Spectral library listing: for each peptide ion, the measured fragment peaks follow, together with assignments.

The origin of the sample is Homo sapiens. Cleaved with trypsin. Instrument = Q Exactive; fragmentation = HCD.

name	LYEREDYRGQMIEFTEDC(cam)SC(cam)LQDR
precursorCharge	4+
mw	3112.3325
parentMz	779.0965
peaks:
842.394, 999 "b13++" / 1088.487, 489 "b17++" / 531.289, 451 "y4" / 915.929, 450 "b14++" / 418.205, 446 "y3"
175.119, 434 "y1" / 691.320, 433 "y5" / 1053.408, 372 "y8" / 806.368, 300 "b6" / 938.382, 290 "y7"
957.449, 273 "b15-H2O++" / 721.330, 271 "b11++" / 1030.976, 262 "b16++" / 966.453, 248 "b15++" / 290.146, 245 "y2"
133.043, 231 "imm C(cam)" / 136.076, 154 "imm Y" / 901.931, 143 / 1182.453, 139 "y9" / 828.398, 129
944.439, 121 / 763.880, 117 / 655.809, 108 "b10++" / 952.453, 106 / 1016.974, 96
346.123, 90 "int. TED" / 133.060, 87 / 248.070, 86 "int. C(cam)S" / 401.178, 79 "y3-NH3" / 227.067, 76 "int. ED-H2O"
231.094, 75 / 249.123, 71 "int. FT" / 829.373, 68 / 1079.481, 66 "b17-H2O++" / 159.091, 65
276.065, 63 "int. DC(cam)" / 1123.006, 61 / 391.209, 60 / 129.103, 59 / 346.163, 57 "y5++"
469.694, 56 "y7++" / 707.332, 55 / 231.114, 55 "int. FT-H2O" / 342.147, 54 / 259.109, 53
1203.020, 53 "b19-H2O++" / 1164.439, 51 "y9-H2O" / 1003.466, 50 / 1246.538, 50 / 1283.511, 49 "y10"
249.160, 48 "a2" / 799.431, 47 / 193.097, 47 / 1168.502, 46 "b18++" / 203.103, 46
213.087, 45 / 221.128, 45 "int. FT-CO" / 246.128, 44 / 878.417, 44 / 1198.527, 44
674.292, 44 "y5-NH3" / 760.337, 44 "y6-H2O" / 1247.502, 43 / 1017.960, 43 / 693.317, 43
360.156, 40 / 187.144, 40 / 245.076, 39 "int. ED" / 799.922, 39 / 130.065, 39
1022.468, 39 "b16-NH3++" / 1197.569, 37 / 158.092, 37 "y1-NH3" / 215.139, 36 / 492.255, 35
514.258, 35 "y4-NH3" / 1212.010, 35 "b19++" / 644.635, 35 "b15+++" / 601.342, 35 / 389.185, 35
904.423, 34 / 672.317, 34 / 157.061, 34 / 820.393, 34 / 757.871, 34
493.191, 33 "int. FTED" / 1009.454, 32 / 719.988, 32 / 244.092, 31 "int. QD" / 770.331, 31
749.370, 30 / 273.119, 30 "y2-NH3" / 655.315, 30 / 400.193, 30 "y3-H2O" / 1278.540, 29
943.445, 29 / 1292.032, 29 "b20++" / 130.049, 28 / 948.436, 28 / 1036.390, 28 "y8-NH3"
Confidence: 99%

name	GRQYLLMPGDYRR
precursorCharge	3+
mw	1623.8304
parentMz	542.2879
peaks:
247.646, 999 "y3++" / 175.119, 796 "y1" / 731.422, 637 "b6" / 129.103, 636 / 136.076, 618 "imm Y"
382.197, 598 "y6++" / 618.337, 450 "b5" / 312.156, 318 / 746.365, 309 "y6-NH3" / 763.384, 296 "y6"
187.144, 268 / 1131.564, 262 "b10" / 862.461, 220 "b7" / 295.675, 209 / 505.253, 203 "b4"
745.378, 186 "y6-H2O" / 299.107, 183 / 671.331, 183 / 340.151, 168 / 241.082, 166
173.129, 165 / 221.129, 160 / 834.474, 146 / 447.717, 145 "y7++" / 589.273, 144 "int. PGDYR"
703.445, 140 / 536.279, 135 "p-H2O+++" / 338.182, 134 / 215.139, 123 / 159.092, 122
197.104, 120 "b2-NH3" / 639.349, 120 / 201.124, 118 / 167.093, 117 / 213.087, 116
733.417, 116 / 441.199, 115 / 649.309, 115 "y5-NH3" / 155.082, 115 "int. PG" / 508.253, 114
373.683, 111 "y6-NH3++" / 239.133, 110 "y3-NH3++" / 622.298, 108 / 158.092, 107 "y1-NH3" / 360.699, 106
130.065, 104 / 643.346, 104 / 564.274, 104 / 642.336, 102 "y10++" / 232.141, 99
197.129, 99 / 143.082, 97 / 607.282, 95 / 494.289, 93 "y3" / 734.875, 90
435.196, 89 / 621.314, 85 / 806.434, 84 / 423.187, 84 / 214.130, 83 "b2"
620.809, 83 / 477.259, 82 "y3-NH3" / 623.277, 82 / 147.113, 81 / 143.118, 80
320.171, 80 "int. YR" / 504.256, 80 "y8++" / 727.879, 79 / 706.360, 79 "y11++" / 173.092, 78
187.108, 78 / 352.219, 78 / 563.279, 78 / 159.076, 76 / 157.097, 75
507.261, 73 / 749.410, 72 / 536.946, 71 / 142.123, 71 / 283.144, 71
361.188, 69 / 538.292, 68 / 325.163, 67 "b3-NH3" / 169.134, 67 / 590.340, 65 "a5"
648.329, 65 / 303.146, 65 / 698.354, 64 / 265.118, 63 / 649.880, 63
606.299, 63 / 247.108, 62 / 169.098, 62 / 156.077, 61 / 666.335, 60 "y5"
309.672, 59 "b5++" / 141.102, 58 / 249.123, 58 / 133.043, 58 / 721.362, 58
Confidence: 99%

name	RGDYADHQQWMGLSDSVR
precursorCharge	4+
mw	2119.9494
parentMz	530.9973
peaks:
563.279, 999 "y5" / 536.234, 692 "b9++" / 361.220, 546 "y3" / 159.092, 507 "imm W" / 476.247, 448 "y4"
733.385, 400 "y7" / 175.119, 389 "y1" / 329.157, 353 "b3" / 472.206, 315 "b8++" / 723.804, 310 "b12++ iso1"
723.305, 303 "b12++" / 130.065, 298 / 484.277, 238 / 629.274, 232 "b10++" / 678.283, 223 "b6"
187.144, 201 / 615.274, 190 / 136.076, 163 "imm Y" / 133.086, 155 / 143.118, 149
815.341, 143 "b7" / 129.103, 135 / 408.176, 135 "b7++" / 685.871, 135 / 410.520, 130
480.718, 126 / 282.143, 115 "y5++" / 215.139, 111 / 846.431, 104 / 522.235, 102
503.277, 99 / 621.844, 95 / 676.365, 93 "y6" / 508.253, 88 / 416.689, 86
527.722, 82 "b9-NH3++" / 715.389, 79 / 695.289, 77 "b11++ iso1" / 274.188, 75 "y2" / 492.219, 75 "b4"
567.229, 73 / 459.220, 73 "y4-NH3" / 607.773, 71 / 607.272, 70 / 173.129, 69 "int. LS-CO"
943.403, 69 "b8" / 187.108, 67 "int. SV" / 564.745, 67 / 432.856, 64 / 201.124, 64 "int. LS"
158.093, 63 "y1-NH3" / 522.727, 62 / 270.124, 62 / 225.103, 62 / 132.081, 61
620.762, 59 "b10-NH3++" / 527.229, 59 "b9-H2O++" / 432.524, 59 / 404.845, 59 / 545.268, 58 "y5-H2O"
539.793, 57 / 714.795, 57 "b12-NH3++" / 716.382, 56 / 881.370, 56 / 227.176, 55
606.764, 55 / 694.794, 55 "b11++" / 810.330, 53 / 420.182, 53 / 546.257, 51 "y5-NH3"
232.141, 49 / 187.088, 47 / 203.066, 47 "int. SD" / 639.349, 46 / 394.178, 46
276.135, 46 / 463.198, 45 "b8-H2O++" / 324.146, 43 / 257.159, 43 "y2-NH3" / 165.103, 42
458.213, 42 / 548.307, 40 / 177.113, 39 / 273.137, 39 "y5-H2O++" / 686.387, 38
169.133, 37 / 618.319, 37 / 475.768, 37 / 157.109, 36 "y1-H2O" / 185.128, 35
657.366, 35 / 170.060, 34 / 598.252, 34 / 1072.448, 33 / 438.196, 33
129.066, 32 / 681.281, 31 / 580.282, 31 / 606.291, 31 / 493.236, 30
Confidence: 99%

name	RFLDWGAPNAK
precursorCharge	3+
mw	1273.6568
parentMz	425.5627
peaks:
159.092, 999 "imm W" / 532.288, 782 "b4" / 429.246, 697 "y4" / 129.103, 650 "y1-H2O" / 130.065, 626
175.119, 479 / 232.141, 314 / 557.306, 304 "y6" / 775.389, 269 "b6" / 212.104, 233
492.295, 215 / 136.076, 210 / 283.141, 199 "int. APN" / 607.321, 199 / 170.060, 196
417.259, 195 "b3" / 132.081, 185 / 345.224, 170 / 646.334, 152 / 218.150, 149 "y2"
332.194, 135 "y3" / 389.266, 129 "a3" / 187.087, 124 / 736.361, 118 / 412.221, 116 "y4-NH3"
147.113, 113 "y1" / 448.221, 112 / 240.134, 111 / 304.178, 110 "b2" / 173.129, 110
201.123, 102 "y2-NH3" / 261.973, 102 / 187.144, 101 / 637.335, 95 / 158.093, 91
249.124, 86 / 460.305, 84 / 718.367, 84 "b5" / 216.136, 82 / 436.758, 81
185.165, 81 / 315.167, 81 "y3-NH3" / 500.282, 74 "y5" / 577.309, 73 / 213.088, 72
215.127, 72 "y4++" / 259.155, 71 / 130.086, 70 "y1-NH3" / 589.311, 68 / 719.352, 68
522.303, 68 / 157.108, 68 / 276.182, 65 "a2" / 241.082, 63 / 169.134, 61
450.284, 57 / 506.239, 57 / 288.203, 55 / 322.187, 54 / 159.079, 47
557.236, 45 / 157.134, 38 / 757.381, 37 "b6-H2O" / 345.690, 37 / 515.261, 37 "b4-NH3"
143.118, 36 / 326.078, 35 / 141.102, 35 / 554.305, 34 / 177.102, 34
255.108, 33 / 312.156, 33 / 249.100, 33 / 127.087, 33 / 434.289, 32
233.164, 32 / 183.149, 32 / 748.395, 32 / 340.153, 31 / 270.125, 31
368.202, 31 / 633.333, 30 / 169.098, 30 / 183.113, 30 / 435.273, 30
605.304, 29 / 371.831, 28 / 618.338, 28 / 125.071, 28 / 363.683, 28 "y7-NH3++"
171.091, 28 / 411.237, 28 "y4-H2O" / 590.294, 28 / 347.176, 28 / 256.145, 27
199.181, 27 / 691.361, 26 / 253.166, 26 / 229.062, 26 / 274.120, 26
Confidence: 99%